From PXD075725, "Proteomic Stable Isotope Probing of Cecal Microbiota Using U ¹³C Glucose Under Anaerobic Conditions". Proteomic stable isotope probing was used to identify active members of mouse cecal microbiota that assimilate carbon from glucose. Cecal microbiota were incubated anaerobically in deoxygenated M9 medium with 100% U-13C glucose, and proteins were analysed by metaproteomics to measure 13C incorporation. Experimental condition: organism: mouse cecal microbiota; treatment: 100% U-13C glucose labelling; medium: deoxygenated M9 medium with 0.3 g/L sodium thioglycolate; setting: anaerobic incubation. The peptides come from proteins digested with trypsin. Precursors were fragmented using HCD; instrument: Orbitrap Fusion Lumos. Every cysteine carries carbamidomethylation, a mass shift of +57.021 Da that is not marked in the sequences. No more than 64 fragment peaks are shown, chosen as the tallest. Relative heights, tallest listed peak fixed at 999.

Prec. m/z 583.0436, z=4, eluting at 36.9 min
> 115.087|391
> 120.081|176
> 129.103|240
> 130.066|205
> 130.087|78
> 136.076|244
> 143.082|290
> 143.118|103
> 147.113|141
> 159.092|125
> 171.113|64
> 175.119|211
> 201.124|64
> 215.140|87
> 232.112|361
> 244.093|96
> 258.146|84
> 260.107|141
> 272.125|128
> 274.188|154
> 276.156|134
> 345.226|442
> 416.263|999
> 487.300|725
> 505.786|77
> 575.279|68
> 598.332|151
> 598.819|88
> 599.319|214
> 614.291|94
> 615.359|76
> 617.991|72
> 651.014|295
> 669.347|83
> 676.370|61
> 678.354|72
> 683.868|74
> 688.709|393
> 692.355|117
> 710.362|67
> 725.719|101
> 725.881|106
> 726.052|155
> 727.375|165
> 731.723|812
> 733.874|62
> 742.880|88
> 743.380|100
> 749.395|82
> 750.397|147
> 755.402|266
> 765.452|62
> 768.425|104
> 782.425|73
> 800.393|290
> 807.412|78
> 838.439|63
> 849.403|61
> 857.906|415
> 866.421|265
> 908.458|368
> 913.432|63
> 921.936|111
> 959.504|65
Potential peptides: {"AGVDRDIKVQDWTDDQAAAVR": "99%"}
Precursor error: -0.2 ppm | Intensity explained: 41% | Bonds covered: 12 of 20 | Neutral mass: 2328.145 Da | Residues the ladder does not order: A1-D6, K8-D11
Interpreted peaks:
imm. W: 159.09
y1: 175.12
int GVD: 272.13
y2: 274.19
y3: 345.23
y4: 416.26
y5: 487.30
y6-NH3: 598.33
b11(2+): 599.32
b6: 614.29
y6: 615.36
b12(2+): 692.36
b7: 727.38
b13-H2O(2+): 733.87
b13(2+): 742.88
b13(2+) isotope: 743.38
b14(2+): 800.39
b8-NH3: 838.44
b15(2+): 857.91
b16-NH3(2+): 913.43
b16(2+): 921.94